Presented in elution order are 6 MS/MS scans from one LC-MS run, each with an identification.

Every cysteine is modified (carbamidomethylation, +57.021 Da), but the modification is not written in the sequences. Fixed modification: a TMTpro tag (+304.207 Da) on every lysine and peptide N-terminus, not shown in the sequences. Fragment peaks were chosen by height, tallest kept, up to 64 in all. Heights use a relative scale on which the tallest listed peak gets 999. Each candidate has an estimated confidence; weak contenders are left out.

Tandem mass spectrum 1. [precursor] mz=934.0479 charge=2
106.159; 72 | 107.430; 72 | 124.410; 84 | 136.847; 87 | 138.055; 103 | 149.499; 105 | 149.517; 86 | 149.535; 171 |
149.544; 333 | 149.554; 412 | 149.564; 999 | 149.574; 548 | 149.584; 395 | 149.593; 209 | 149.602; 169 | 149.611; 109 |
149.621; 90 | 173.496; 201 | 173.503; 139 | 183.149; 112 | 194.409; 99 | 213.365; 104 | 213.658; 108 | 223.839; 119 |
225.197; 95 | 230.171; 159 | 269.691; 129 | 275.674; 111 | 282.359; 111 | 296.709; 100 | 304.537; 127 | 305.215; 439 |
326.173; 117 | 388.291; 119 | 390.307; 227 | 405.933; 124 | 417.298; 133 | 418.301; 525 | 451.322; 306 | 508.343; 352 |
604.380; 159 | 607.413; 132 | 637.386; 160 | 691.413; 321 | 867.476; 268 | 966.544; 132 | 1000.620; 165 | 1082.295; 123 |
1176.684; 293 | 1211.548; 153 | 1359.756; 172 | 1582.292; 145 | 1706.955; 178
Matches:
#1 IWSPLVTEEGK	firm
Calculated monoisotopic mass: 1866.0748 Da
Error: +3.5 ppm
From protein: PDZ and LIM domain protein 1 (Pdlim1, O70400)
Protein positions: 88-98
Taxon: Mus musculus
Precursor neutral mass: 1866.081 Da
Residues the ladder does not order: P4-L5, T7-E8
Peak annotations:
106.159; 72 [?] | 107.430; 72 [?] | 124.410; 84 [?] | 136.847; 87 [?] | 138.055; 103 [?] | 149.499; 105 [?] | 149.517; 86 [?] | 149.535; 171 [?] |
149.544; 333 [?] | 149.554; 412 [?] | 149.564; 999 [?] | 149.574; 548 [?] | 149.584; 395 [?] | 149.593; 209 [?] | 149.602; 169 [?] | 149.611; 109 [?] |
149.621; 90 [?] | 173.496; 201 [?] | 173.503; 139 [?] | 183.149; 112 [?] | 194.409; 99 [?] | 213.365; 104 [?] | 213.658; 108 [?] | 223.839; 119 [?] |
225.197; 95 [?] | 230.171; 159 [?] | 269.691; 129 [?] | 275.674; 111 [?] | 282.359; 111 [?] | 296.709; 100 [?] | 304.537; 127 [?] | 305.215; 439 [cleaved tag] |
326.173; 117 [?] | 388.291; 119 [?] | 390.307; 227 [a1] | 405.933; 124 [?] | 417.298; 133 [?] | 418.301; 525 [b1] | 451.322; 306 [y1] | 508.343; 352 [y2] |
604.380; 159 [b2] | 607.413; 132 [?] | 637.386; 160 [y3] | 691.413; 321 [b3] | 867.476; 268 [y5] | 966.544; 132 [y6] | 1000.620; 165 [b6] | 1082.295; 123 [?] |
1176.684; 293 [y8] | 1211.548; 153 [?] | 1359.756; 172 [b9] | 1582.292; 145 [?] | 1706.955; 178 [?]

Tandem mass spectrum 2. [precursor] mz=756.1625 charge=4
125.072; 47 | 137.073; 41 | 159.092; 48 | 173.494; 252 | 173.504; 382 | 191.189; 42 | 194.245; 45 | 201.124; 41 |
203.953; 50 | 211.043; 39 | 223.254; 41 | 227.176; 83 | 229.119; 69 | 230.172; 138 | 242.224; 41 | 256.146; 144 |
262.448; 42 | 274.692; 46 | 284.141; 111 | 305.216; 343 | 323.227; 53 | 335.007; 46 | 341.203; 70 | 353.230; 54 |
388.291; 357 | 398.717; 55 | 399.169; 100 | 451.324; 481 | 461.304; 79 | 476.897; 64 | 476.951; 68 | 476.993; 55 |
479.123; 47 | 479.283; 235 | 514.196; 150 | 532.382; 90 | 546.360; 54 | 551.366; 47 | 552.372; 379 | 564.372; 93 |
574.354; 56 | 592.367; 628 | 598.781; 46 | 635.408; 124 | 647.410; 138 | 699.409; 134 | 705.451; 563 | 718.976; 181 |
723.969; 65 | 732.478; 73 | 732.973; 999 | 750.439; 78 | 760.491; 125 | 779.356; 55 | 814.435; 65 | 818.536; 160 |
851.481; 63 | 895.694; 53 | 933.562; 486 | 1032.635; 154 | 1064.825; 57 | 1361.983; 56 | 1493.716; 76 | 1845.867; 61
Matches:
#1 SSILLDVKPWDDETDM(+15.99)TK	firm
Calculated monoisotopic mass: 3020.6198 Da
Error: +0.4 ppm
Precursor neutral mass: 3020.621 Da
Residues the ladder does not order: S1-S2, P9-T14
Peak annotations:
125.072; 47 [?] | 137.073; 41 [?] | 159.092; 48 [immonium W] | 173.494; 252 [?] | 173.504; 382 [?] | 191.189; 42 [?] | 194.245; 45 [?] | 201.124; 41 [int. SI] |
203.953; 50 [?] | 211.043; 39 [?] | 223.254; 41 [?] | 227.176; 83 [int. IL] | 229.119; 69 [int. LD] | 230.172; 138 [?] | 242.224; 41 [?] | 256.146; 144 [int. PW-CO] |
262.448; 42 [?] | 274.692; 46 [?] | 284.141; 111 [int. PW] | 305.216; 343 [cleaved tag] | 323.227; 53 [?] | 335.007; 46 [?] | 341.203; 70 [y3-H2O^2+] | 353.230; 54 [?] |
388.291; 357 [?] | 398.717; 55 [y4-H2O^2+] | 399.169; 100 [int. PWD] | 451.324; 481 [y1] | 461.304; 79 [?] | 476.897; 64 [?] | 476.951; 68 [?] | 476.993; 55 [?] |
479.123; 47 [?] | 479.283; 235 [b2] | 514.196; 150 [int. PWDD] | 532.382; 90 [int. VK] | 546.360; 54 [?] | 551.366; 47 [?] | 552.372; 379 [y2] | 564.372; 93 [a3] |
574.354; 56 [b3-H2O] | 592.367; 628 [b3] | 598.781; 46 [?] | 635.408; 124 [y3-CH4SO] | 647.410; 138 [int. DVK] | 699.409; 134 [y3] | 705.451; 563 [b4] | 718.976; 181 [?] |
723.969; 65 [b8-H2O^2+] | 732.478; 73 [?] | 732.973; 999 [b8^2+] | 750.439; 78 [y4-CH4SO] | 760.491; 125 [int. LDVK] | 779.356; 55 [y10^2+] | 814.435; 65 [y4] | 818.536; 160 [b5] |
851.481; 63 [y5-CH4SO] | 895.694; 53 [?] | 933.562; 486 [b6] | 1032.635; 154 [b7] | 1064.825; 57 [?] | 1361.983; 56 [?] | 1493.716; 76 [y10-CH4SO] | 1845.867; 61 [?]

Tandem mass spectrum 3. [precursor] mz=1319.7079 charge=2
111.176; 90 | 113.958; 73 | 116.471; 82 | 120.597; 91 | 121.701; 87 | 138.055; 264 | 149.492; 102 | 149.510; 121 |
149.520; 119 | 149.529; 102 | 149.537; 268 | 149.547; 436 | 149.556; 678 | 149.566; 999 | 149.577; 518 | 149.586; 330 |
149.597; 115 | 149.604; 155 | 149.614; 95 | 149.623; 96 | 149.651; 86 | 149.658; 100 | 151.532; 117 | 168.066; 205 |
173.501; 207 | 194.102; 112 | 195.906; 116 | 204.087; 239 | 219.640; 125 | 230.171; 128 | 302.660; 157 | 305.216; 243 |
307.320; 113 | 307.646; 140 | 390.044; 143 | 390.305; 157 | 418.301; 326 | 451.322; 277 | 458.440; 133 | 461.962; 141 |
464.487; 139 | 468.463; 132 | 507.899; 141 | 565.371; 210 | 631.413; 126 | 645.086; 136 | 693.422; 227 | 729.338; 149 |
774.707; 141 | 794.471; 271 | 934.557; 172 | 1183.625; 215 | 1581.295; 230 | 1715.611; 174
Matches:
#1 ITQSSLTICFPEYTGANK	good
Calculated monoisotopic mass: 2637.3969 Da
Error: +1.6 ppm
From protein: Guanine nucleotide-binding protein G(i) subunit alpha-2 (Gnai2, P08752)
Protein positions: 279-296
Taxon: Mus musculus
Precursor neutral mass: 2637.401 Da
Residues the ladder does not order: T2-L6, T7-F10, P11-Y13, G15-A16
Peak annotations:
111.176; 90 [?] | 113.958; 73 [?] | 116.471; 82 [?] | 120.597; 91 [?] | 121.701; 87 [?] | 138.055; 264 [?] | 149.492; 102 [?] | 149.510; 121 [?] |
149.520; 119 [?] | 149.529; 102 [?] | 149.537; 268 [?] | 149.547; 436 [?] | 149.556; 678 [?] | 149.566; 999 [?] | 149.577; 518 [?] | 149.586; 330 [?] |
149.597; 115 [?] | 149.604; 155 [?] | 149.614; 95 [?] | 149.623; 96 [?] | 149.651; 86 [?] | 149.658; 100 [?] | 151.532; 117 [?] | 168.066; 205 [?] |
173.501; 207 [?] | 194.102; 112 [?] | 195.906; 116 [?] | 204.087; 239 [?] | 219.640; 125 [?] | 230.171; 128 [?] | 302.660; 157 [?] | 305.216; 243 [cleaved tag] |
307.320; 113 [?] | 307.646; 140 [?] | 390.044; 143 [?] | 390.305; 157 [a1] | 418.301; 326 [b1] | 451.322; 277 [y1] | 458.440; 133 [?] | 461.962; 141 [?] |
464.487; 139 [?] | 468.463; 132 [?] | 507.899; 141 [?] | 565.371; 210 [y2] | 631.413; 126 [?] | 645.086; 136 [?] | 693.422; 227 [y4] | 729.338; 149 [?] |
774.707; 141 [?] | 794.471; 271 [y5] | 934.557; 172 [b6] | 1183.625; 215 [y8] | 1581.295; 230 [?] | 1715.611; 174 [?]

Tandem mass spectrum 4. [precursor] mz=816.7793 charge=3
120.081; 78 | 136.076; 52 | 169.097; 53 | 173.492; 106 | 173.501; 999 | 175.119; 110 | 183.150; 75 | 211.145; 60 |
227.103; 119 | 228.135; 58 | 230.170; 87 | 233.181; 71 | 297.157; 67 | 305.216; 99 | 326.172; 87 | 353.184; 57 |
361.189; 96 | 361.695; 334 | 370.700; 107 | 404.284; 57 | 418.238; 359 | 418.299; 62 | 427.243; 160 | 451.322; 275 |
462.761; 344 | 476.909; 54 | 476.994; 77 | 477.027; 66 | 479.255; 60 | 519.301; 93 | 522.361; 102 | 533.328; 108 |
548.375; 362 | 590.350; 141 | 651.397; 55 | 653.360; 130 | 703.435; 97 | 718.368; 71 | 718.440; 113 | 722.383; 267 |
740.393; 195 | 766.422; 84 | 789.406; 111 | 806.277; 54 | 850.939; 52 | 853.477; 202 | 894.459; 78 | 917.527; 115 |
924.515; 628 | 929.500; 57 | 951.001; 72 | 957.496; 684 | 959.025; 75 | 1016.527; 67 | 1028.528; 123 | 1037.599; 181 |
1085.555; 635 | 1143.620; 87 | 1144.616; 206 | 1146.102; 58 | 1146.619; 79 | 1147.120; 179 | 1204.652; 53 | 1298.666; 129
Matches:
#1 SNFSLAILNVGAPAAGMNAAVR	good
Calculated monoisotopic mass: 2447.3280 Da
Error: -4.8 ppm
From protein: ATP-dependent 6-phosphofructokinase, liver type (Pfkl, P12382)
Protein positions: 398-419
Taxon: Mus musculus
Precursor neutral mass: 2447.316 Da
Residues the ladder does not order: S1-F3, N9-V10, P13-A14, G16-V21
Peak annotations:
120.081; 78 [immonium F] | 136.076; 52 [?] | 169.097; 53 [?] | 173.492; 106 [?] | 173.501; 999 [?] | 175.119; 110 [y1] | 183.150; 75 [?] | 211.145; 60 [?] |
227.103; 119 [?] | 228.135; 58 [int. VGA] | 230.170; 87 [?] | 233.181; 71 [?] | 297.157; 67 [int. GAPA] | 305.216; 99 [cleaved tag] | 326.172; 87 [?] | 353.184; 57 [?] |
361.189; 96 [?] | 361.695; 334 [?] | 370.700; 107 [?] | 404.284; 57 [?] | 418.238; 359 [?] | 418.299; 62 [?] | 427.243; 160 [?] | 451.322; 275 [?] |
462.761; 344 [?] | 476.909; 54 [?] | 476.994; 77 [?] | 477.027; 66 [?] | 479.255; 60 [y10^2+] | 519.301; 93 [?] | 522.361; 102 [?] | 533.328; 108 [?] |
548.375; 362 [?] | 590.350; 141 [?] | 651.397; 55 [?] | 653.360; 130 [b3] | 703.435; 97 [?] | 718.368; 71 [y7] | 718.440; 113 [?] | 722.383; 267 [b4-H2O] |
740.393; 195 [b4] | 766.422; 84 [?] | 789.406; 111 [y8] | 806.277; 54 [?] | 850.939; 52 [?] | 853.477; 202 [b5] | 894.459; 78 [?] | 917.527; 115 [?] |
924.515; 628 [b6] | 929.500; 57 [?] | 951.001; 72 [?] | 957.496; 684 [y10] | 959.025; 75 [?] | 1016.527; 67 [?] | 1028.528; 123 [y11] | 1037.599; 181 [b7] |
1085.555; 635 [y12] | 1143.620; 87 [?] | 1144.616; 206 [?] | 1146.102; 58 [?] | 1146.619; 79 [?] | 1147.120; 179 [?] | 1204.652; 53 [?] | 1298.666; 129 [y14]

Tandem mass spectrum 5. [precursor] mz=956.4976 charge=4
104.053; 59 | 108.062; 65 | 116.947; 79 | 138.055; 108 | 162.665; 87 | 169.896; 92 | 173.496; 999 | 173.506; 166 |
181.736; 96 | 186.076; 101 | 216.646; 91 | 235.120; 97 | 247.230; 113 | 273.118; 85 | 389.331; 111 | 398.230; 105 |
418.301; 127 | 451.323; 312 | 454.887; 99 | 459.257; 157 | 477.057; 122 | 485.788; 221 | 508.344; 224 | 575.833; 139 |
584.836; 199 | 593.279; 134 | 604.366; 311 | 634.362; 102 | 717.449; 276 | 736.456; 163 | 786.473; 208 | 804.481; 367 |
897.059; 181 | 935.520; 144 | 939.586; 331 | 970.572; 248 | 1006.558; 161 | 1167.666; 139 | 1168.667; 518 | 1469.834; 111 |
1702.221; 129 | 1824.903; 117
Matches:
#1 EGLLSMANAGPNTNGSQFFITTVPTPHLDGK	good
Calculated monoisotopic mass: 3821.9908 Da
Error: -7.7 ppm
From protein: Peptidyl-prolyl cis-trans isomerase D (Ppid, Q9CR16)
Protein positions: 115-145
Taxon: Mus musculus
Precursor neutral mass: 3821.961 Da
Residues the ladder does not order: E1-L3, N8-I20, T21-V23, P24-T25, P26-H27, L28-D29
Peak annotations:
104.053; 59 [immonium M] | 108.062; 65 [?] | 116.947; 79 [?] | 138.055; 108 [?] | 162.665; 87 [?] | 169.896; 92 [?] | 173.496; 999 [?] | 173.506; 166 [?] |
181.736; 96 [?] | 186.076; 101 [?] | 216.646; 91 [?] | 235.120; 97 [int. PH] | 247.230; 113 [?] | 273.118; 85 [?] | 389.331; 111 [?] | 398.230; 105 [?] |
418.301; 127 [?] | 451.323; 312 [y1] | 454.887; 99 [?] | 459.257; 157 [?] | 477.057; 122 [?] | 485.788; 221 [y6^2+] | 508.344; 224 [y2] | 575.833; 139 [y8-H2O^2+] |
584.836; 199 [y8^2+] | 593.279; 134 [?] | 604.366; 311 [b3] | 634.362; 102 [?] | 717.449; 276 [b4] | 736.456; 163 [y4] | 786.473; 208 [b5-H2O] | 804.481; 367 [b5] |
897.059; 181 [?] | 935.520; 144 [b6] | 939.586; 331 [?] | 970.572; 248 [y6] | 1006.558; 161 [b7] | 1167.666; 139 [?] | 1168.667; 518 [y8] | 1469.834; 111 [y11] |
1702.221; 129 [?] | 1824.903; 117 [?]

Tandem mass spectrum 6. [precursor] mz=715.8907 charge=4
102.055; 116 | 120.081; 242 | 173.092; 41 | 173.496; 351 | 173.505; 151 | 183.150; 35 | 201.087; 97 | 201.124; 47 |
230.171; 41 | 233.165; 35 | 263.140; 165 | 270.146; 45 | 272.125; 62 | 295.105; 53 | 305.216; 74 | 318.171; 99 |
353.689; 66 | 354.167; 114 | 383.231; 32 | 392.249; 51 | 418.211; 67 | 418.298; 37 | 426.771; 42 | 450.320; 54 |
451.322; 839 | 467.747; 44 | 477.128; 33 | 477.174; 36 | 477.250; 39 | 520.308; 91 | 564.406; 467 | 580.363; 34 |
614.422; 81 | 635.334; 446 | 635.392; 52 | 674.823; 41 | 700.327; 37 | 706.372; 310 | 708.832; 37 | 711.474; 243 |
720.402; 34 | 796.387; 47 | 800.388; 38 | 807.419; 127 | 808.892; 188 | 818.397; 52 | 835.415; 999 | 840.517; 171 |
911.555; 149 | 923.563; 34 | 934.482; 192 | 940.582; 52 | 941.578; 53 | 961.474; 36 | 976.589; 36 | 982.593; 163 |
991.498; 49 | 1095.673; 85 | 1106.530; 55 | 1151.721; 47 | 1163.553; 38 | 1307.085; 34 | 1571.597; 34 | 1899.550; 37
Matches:
#1 SQDAEVGDGTTSVTLLAAEFLK	firm
Calculated monoisotopic mass: 2859.5363 Da
Error: -0.9 ppm
From protein: T-complex protein 1 subunit eta (Cct7, P80313)
Protein positions: 85-106
Taxon: Mus musculus
Precursor neutral mass: 2859.534 Da
Residues the ladder does not order: T10-L15
Peak annotations:
102.055; 116 [immonium E] | 120.081; 242 [immonium F] | 173.092; 41 [int. AE-CO] | 173.496; 351 [?] | 173.505; 151 [?] | 183.150; 35 [?] | 201.087; 97 [int. AE] | 201.124; 47 [int. VT] |
230.171; 41 [?] | 233.165; 35 [?] | 263.140; 165 [?] | 270.146; 45 [?] | 272.125; 62 [int. VGD] | 295.105; 53 [?] | 305.216; 74 [cleaved tag] | 318.171; 99 [?] |
353.689; 66 [?] | 354.167; 114 [?] | 383.231; 32 [?] | 392.249; 51 [b1] | 418.211; 67 [?] | 418.298; 37 [?] | 426.771; 42 [?] | 450.320; 54 [?] |
451.322; 839 [y1] | 467.747; 44 [?] | 477.128; 33 [?] | 477.174; 36 [?] | 477.250; 39 [?] | 520.308; 91 [b2] | 564.406; 467 [y2] | 580.363; 34 [?] |
614.422; 81 [?] | 635.334; 446 [b3] | 635.392; 52 [?] | 674.823; 41 [?] | 700.327; 37 [?] | 706.372; 310 [b4] | 708.832; 37 [?] | 711.474; 243 [y3] |
720.402; 34 [?] | 796.387; 47 [?] | 800.388; 38 [?] | 807.419; 127 [a5] | 808.892; 188 [?] | 818.397; 52 [?] | 835.415; 999 [b5] | 840.517; 171 [y4] |
911.555; 149 [y5] | 923.563; 34 [?] | 934.482; 192 [b6] | 940.582; 52 [?] | 941.578; 53 [?] | 961.474; 36 [?] | 976.589; 36 [?] | 982.593; 163 [y6] |
991.498; 49 [b7] | 1095.673; 85 [y7] | 1106.530; 55 [b8] | 1151.721; 47 [?] | 1163.553; 38 [b9] | 1307.085; 34 [?] | 1571.597; 34 [?] | 1899.550; 37 [?]

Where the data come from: The biological material was derived from Mus musculus. Proteolysis was carried out with trypsin. Which instrument and fragmentation? Orbitrap Fusion and HCD.